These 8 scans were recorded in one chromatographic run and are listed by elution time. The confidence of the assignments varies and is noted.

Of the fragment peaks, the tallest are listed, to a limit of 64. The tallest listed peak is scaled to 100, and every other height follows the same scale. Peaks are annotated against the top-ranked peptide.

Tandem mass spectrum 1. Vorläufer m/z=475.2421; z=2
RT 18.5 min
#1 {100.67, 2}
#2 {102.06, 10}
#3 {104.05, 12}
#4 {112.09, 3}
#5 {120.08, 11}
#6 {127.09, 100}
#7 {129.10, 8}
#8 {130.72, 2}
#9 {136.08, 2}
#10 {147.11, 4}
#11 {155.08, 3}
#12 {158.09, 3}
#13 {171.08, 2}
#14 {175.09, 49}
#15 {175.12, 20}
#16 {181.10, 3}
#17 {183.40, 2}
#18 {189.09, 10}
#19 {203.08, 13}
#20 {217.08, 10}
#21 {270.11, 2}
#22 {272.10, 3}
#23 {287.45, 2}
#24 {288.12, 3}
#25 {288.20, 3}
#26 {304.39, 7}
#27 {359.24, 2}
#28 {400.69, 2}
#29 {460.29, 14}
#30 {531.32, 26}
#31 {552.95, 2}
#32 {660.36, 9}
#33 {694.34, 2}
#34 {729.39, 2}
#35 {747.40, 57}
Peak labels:
mz,ion
175.12,y1
288.20,y2
359.24,y3
460.29,y4
531.32,y5
660.36,y6
747.40,y7
203.08,b2
158.09,y1-NH3
729.39,y7-H2O
272.10,b3-H2O
175.09,a2
189.09,SE-CO internal
217.08,SE internal
288.12,SEA internal
102.06,imm. E
104.05,imm. M
112.09,imm. R-NH3
Best hit: AMSEATALR
Est. probability: 99%
Molecular formula: C38H68N12O14S
Precursor error: -0.2 ppm
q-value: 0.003

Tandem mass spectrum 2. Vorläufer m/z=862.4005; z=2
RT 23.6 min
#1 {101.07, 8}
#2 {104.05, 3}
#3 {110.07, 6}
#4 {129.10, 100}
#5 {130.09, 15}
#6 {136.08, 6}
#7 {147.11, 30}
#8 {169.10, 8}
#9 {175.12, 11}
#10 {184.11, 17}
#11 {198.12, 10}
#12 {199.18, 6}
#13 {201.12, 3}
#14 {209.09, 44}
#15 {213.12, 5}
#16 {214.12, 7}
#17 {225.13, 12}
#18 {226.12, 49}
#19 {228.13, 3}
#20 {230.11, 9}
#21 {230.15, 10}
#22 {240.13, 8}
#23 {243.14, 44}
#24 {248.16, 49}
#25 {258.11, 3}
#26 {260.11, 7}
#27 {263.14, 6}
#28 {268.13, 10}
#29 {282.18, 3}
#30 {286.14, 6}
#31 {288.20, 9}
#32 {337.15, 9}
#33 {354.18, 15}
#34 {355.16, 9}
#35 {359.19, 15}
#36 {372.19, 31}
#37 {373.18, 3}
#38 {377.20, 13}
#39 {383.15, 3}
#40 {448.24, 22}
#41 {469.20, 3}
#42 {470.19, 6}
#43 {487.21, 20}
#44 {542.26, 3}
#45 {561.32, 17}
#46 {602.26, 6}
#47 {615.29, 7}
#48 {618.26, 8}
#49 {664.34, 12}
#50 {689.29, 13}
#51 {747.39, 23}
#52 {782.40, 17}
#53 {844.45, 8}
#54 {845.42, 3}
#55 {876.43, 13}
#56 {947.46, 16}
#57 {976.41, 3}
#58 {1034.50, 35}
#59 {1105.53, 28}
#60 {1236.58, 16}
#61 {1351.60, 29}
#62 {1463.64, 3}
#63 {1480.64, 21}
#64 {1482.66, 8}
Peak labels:
mz,ion
147.11,y1
248.16,y2
377.20,y3
448.24,y4
561.32,y5
747.39,y7
876.43,y8
947.46,y9
1034.50,y10
1105.53,y11
1236.58,y12
1351.60,y13
1480.64,y14
243.14,b2
372.19,b3
487.21,b4
618.26,b5
689.29,b6
976.41,b9
129.10,y1-H2O
130.09,y1-NH3
230.15,y2-H2O
359.19,y3-H2O
1463.64,y14-NH3
225.13,b2-H2O
226.12,b2-NH3
354.18,b3-H2O
355.16,b3-NH3
469.20,b4-H2O
470.19,b4-NH3
230.11,ASA internal
258.11,AEG internal
104.05,imm. M
Best hit: NKEDMASAEGELAETK isolated at M+1
Est. probability: 99%
Molecular formula: C69H115N19O30S
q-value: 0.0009

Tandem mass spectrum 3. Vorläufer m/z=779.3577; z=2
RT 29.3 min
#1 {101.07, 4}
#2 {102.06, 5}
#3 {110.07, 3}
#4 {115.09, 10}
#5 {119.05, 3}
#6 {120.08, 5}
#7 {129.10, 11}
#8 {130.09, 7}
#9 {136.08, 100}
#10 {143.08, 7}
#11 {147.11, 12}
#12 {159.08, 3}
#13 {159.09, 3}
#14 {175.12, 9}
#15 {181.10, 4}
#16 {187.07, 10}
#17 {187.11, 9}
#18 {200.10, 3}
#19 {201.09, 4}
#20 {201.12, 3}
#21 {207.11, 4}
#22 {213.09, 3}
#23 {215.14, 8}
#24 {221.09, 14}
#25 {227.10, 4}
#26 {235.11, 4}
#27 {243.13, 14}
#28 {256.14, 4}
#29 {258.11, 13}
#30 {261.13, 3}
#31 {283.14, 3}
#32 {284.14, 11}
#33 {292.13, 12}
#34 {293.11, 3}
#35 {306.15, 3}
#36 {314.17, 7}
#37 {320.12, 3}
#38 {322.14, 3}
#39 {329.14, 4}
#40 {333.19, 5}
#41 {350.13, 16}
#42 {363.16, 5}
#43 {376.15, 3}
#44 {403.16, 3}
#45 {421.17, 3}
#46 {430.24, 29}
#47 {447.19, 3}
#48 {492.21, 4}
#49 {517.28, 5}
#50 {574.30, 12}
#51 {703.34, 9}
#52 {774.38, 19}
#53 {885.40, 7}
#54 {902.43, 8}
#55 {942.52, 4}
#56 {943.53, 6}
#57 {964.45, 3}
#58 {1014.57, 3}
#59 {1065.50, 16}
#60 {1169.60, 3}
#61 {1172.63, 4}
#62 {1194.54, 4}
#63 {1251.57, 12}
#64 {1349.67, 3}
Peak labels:
mz,ion
147.11,y1
333.19,y2
430.24,y3
517.28,y4
574.30,y5
703.34,y6
774.38,y7
902.43,y8
1065.50,y9
1194.54,y10
1251.57,y11
143.08,b2
306.15,b3
363.16,b4
492.21,b5
129.10,y1-H2O
130.09,y1-NH3
885.40,y8-NH3
115.09,a2
159.08,GE-CO internal
187.07,GE internal
200.10,QA internal
201.09,AE internal
207.11,AY-CO internal
221.09,YG internal
235.11,AY internal
256.14,PW-CO internal
258.11,AEG internal
284.14,PW internal
292.13,YQ internal
293.11,EY internal
329.14,QAE internal
350.13,YGE internal
403.16,EYQ-H2O internal
421.17,EYQ internal
101.07,imm. Q
102.06,imm. E
136.08,imm. Y
159.09,imm. W
Best hit: AAYGEYQAEGSPWK isolated at M+1
Est. probability: 99%
Molecular formula: C71H97N17O23
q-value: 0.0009

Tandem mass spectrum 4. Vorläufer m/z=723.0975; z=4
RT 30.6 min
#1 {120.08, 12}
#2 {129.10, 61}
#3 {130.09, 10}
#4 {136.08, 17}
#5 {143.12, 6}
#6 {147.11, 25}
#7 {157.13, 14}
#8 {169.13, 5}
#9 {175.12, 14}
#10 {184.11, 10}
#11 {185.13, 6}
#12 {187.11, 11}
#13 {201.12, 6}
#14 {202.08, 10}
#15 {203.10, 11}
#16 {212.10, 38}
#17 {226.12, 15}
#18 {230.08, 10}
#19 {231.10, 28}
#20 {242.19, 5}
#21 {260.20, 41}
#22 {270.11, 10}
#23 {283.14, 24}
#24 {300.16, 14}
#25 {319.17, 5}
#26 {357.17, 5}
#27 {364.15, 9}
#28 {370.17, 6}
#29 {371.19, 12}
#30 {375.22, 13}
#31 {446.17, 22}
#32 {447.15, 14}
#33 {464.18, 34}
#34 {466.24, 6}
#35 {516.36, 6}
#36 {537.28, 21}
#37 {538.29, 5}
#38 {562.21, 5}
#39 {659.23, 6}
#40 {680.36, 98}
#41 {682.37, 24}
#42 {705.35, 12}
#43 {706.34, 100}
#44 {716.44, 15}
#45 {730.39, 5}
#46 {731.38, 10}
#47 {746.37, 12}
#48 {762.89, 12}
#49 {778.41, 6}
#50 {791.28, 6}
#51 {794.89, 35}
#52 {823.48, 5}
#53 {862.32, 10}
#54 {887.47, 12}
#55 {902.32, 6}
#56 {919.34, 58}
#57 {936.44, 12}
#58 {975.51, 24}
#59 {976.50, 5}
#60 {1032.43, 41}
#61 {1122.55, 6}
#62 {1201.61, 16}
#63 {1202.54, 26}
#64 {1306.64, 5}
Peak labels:
mz,ion
147.11,y1
516.36,y4
716.44,y6
1306.64,y12
746.37,y14++
794.89,y15++
270.11,b3
791.28,b7
862.32,b8
919.34,b9
1032.43,b10
1202.54,b12
129.10,y1-H2O
130.09,y1-NH3
1201.61,y11-H2O
762.89,y15-CH4SO++
659.23,b6-H2O
902.32,b9-NH3
283.14,PNA internal
370.17,PNAS internal
447.15,PM[Oxidation]SD internal
562.21,PGDYE internal
136.08,imm. Y
Best hit: DPGDYENAGILGVPNASGPM[Oxidation]SDAEGR[Methyl]K[Methyl]K
Est. probability: 30%

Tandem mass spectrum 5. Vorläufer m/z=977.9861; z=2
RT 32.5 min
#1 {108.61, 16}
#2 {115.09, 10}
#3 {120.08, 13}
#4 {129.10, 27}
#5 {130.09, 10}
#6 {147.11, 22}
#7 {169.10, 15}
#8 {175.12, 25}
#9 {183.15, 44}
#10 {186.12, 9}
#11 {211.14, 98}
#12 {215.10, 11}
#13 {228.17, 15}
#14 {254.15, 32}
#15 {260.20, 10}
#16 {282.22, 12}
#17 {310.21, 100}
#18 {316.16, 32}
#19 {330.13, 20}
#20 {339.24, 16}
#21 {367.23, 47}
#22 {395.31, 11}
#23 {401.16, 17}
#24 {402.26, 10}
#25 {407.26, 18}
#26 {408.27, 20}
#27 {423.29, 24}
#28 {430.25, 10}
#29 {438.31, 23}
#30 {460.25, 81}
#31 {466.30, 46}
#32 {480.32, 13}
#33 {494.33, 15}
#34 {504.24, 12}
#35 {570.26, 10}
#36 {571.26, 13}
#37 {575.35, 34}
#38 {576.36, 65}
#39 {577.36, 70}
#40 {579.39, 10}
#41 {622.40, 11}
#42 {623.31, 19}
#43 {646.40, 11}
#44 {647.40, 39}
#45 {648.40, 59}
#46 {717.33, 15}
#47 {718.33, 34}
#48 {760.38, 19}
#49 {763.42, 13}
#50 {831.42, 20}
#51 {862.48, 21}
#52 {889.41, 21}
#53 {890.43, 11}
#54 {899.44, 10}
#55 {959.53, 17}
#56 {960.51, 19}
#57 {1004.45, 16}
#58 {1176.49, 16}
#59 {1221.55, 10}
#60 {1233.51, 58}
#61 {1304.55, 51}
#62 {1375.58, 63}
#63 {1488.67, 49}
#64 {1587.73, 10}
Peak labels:
mz,ion
175.12,y1
460.25,y4
623.31,y5
760.38,y6
889.41,y7
1004.45,y8
1176.49,y10
1233.51,y11
1304.55,y12
1375.58,y13
1488.67,y14
1587.73,y15
899.44,y17++
254.15,b3
367.23,b4
466.30,b5
579.39,b6
890.43,b18++
129.10,a2
339.24,a4
310.21,VPL internal
423.29,PLVI internal
494.33,PLVIA internal
Best hit: GVPLVIAAGGDDEHYPSTR isolated at M+1
Est. probability: 99%
Molecular formula: C85H132N24O29
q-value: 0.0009

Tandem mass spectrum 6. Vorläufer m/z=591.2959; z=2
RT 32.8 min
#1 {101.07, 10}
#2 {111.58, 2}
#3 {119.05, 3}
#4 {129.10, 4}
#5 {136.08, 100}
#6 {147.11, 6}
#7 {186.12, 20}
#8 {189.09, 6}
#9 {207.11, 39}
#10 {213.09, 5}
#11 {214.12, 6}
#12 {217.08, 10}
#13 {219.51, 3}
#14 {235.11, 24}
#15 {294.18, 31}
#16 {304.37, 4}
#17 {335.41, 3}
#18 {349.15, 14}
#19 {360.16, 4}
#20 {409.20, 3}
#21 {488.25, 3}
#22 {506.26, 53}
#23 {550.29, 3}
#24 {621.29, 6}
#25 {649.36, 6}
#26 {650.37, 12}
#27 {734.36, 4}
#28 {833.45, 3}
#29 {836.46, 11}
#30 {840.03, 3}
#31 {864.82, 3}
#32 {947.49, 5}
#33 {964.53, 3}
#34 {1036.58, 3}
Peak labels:
mz,ion
147.11,y1
294.18,y2
409.20,y3
506.26,y4
621.29,y5
734.36,y6
833.45,y7
947.49,y8
235.11,b2
349.15,b3
129.10,y1-H2O
488.25,y4-H2O
207.11,a2
186.12,NV-CO internal
213.09,DP internal
214.12,NV internal
360.16,PN[Deamidated]F internal
136.08,imm. Y
Best hit: YANVIDPN[Deamidated]FK
Est. probability: 99%
Molecular formula: C55H80N12O17
Precursor error: +0.7 ppm
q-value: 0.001

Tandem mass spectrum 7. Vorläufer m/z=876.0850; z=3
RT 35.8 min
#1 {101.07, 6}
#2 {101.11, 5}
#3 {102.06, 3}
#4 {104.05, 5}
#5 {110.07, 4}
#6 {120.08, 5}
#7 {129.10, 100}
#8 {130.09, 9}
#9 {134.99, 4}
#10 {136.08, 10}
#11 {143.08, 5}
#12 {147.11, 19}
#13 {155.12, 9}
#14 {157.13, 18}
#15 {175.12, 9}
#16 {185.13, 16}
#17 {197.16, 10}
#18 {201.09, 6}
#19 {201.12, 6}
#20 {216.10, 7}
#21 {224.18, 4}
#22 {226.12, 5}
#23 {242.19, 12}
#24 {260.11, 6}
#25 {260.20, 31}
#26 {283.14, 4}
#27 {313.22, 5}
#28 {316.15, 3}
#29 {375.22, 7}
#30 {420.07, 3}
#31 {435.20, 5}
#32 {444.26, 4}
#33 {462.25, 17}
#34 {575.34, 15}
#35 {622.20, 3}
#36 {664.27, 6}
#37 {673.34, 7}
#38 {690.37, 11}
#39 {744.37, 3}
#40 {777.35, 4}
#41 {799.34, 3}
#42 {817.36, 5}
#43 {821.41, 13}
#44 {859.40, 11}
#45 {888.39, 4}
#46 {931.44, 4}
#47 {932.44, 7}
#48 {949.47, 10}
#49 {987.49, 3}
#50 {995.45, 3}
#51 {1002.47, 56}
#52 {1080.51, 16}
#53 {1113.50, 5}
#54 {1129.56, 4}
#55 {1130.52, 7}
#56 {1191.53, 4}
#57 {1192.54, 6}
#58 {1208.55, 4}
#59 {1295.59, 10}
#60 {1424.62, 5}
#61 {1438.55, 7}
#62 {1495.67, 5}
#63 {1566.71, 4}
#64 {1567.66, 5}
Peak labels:
mz,ion
147.11,y1
260.20,y2
375.22,y3
462.25,y4
575.34,y5
690.37,y6
821.41,y7
949.47,y8
1080.51,y9
1208.55,y10
1295.59,y11
1495.67,y13
1566.71,y14
242.19,b2
313.22,b3
444.26,b4
673.34,b6
744.37,b7
859.40,b8
987.49,b9
1129.56,b11
129.10,y1-H2O
130.09,y1-NH3
932.44,y8-NH3
1191.53,y10-NH3
224.18,b2-H2O
101.11,a1
143.08,AA internal
157.13,IA-CO internal
185.13,IA internal
201.09,AE internal
201.12,IS internal
216.10,SQ internal
260.11,QM internal
316.15,DIS internal
101.07,imm. Q
102.06,imm. E
104.05,imm. M
1192.54,y10-NH3 M+1
Best hit: KIAMNDADKAAAESQMQMDISDLK isolated at M+2
Est. probability: 99%
Molecular formula: C107H182N30O40S3
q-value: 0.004

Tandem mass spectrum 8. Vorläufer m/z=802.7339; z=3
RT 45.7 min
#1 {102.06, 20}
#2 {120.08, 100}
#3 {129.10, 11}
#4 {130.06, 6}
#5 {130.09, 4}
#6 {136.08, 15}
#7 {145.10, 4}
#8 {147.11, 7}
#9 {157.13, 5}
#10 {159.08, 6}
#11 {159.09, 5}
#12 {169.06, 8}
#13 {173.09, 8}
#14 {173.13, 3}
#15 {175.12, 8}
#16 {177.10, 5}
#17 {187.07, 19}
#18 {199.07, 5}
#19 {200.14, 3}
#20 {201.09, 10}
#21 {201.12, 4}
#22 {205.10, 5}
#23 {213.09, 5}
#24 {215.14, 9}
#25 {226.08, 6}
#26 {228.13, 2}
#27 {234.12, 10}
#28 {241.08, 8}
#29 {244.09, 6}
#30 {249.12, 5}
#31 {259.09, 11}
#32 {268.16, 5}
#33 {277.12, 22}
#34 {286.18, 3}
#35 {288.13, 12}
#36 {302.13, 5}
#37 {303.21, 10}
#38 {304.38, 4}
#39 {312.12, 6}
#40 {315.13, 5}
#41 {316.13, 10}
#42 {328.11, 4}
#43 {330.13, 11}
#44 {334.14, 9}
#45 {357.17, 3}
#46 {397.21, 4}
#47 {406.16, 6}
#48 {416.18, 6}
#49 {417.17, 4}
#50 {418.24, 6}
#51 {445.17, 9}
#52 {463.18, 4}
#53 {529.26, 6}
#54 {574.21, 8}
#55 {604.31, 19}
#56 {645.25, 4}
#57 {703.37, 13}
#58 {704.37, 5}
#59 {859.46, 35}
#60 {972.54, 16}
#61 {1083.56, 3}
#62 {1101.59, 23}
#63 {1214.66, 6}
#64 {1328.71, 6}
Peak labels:
mz,ion
147.11,y1
303.21,y2
418.24,y3
604.31,y5
703.37,y6
859.46,y8
972.54,y9
1101.59,y10
1214.66,y11
1328.71,y12
187.07,b2
334.14,b3
463.18,b4
129.10,y1-H2O
130.09,y1-NH3
1083.56,y10-H2O
169.06,b2-H2O
316.13,b3-H2O
445.17,b4-H2O
574.21,b5-H2O
645.25,b6-H2O
102.06,a1
159.08,a2
145.10,TA-CO internal
173.09,TA internal
177.10,GF-CO internal
200.14,NI-CO internal
201.09,EA internal
205.10,GF internal
215.14,IT internal
226.08,EN-H2O internal
228.13,NI internal
241.08,EE-H2O internal
244.09,EN internal
249.12,FE-CO internal
259.09,EE internal
268.16,AIT-H2O internal
277.12,FE internal
286.18,AIT internal
302.13,TAE internal
312.12,EEA-H2O internal
315.13,AEN internal
330.13,EEA internal
357.17,ENI internal
406.16,FEE internal
416.18,TAEN internal
120.08,imm. F
Best hit: EGFEEAITAENIEIGVVGEDRK isolated at M+1
Est. probability: 99%
Molecular formula: C103H165N27O39
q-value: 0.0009

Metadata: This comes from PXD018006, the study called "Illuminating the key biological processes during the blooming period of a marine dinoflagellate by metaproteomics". Sampled organism(s): Prorocentrum donghaiense. Trypsin digestion, Strata-X C18 desalting, high-pH reversed-phase fractionation into 10 fractions, each analysed twice by nano-LC-MS/MS on a Q Exactive HF, data-dependent top-30 acquisition, label-free. Cleavage enzyme: trypsin. Spectra were acquired by HCD fragmentation; the instrument was Q Exactive HF.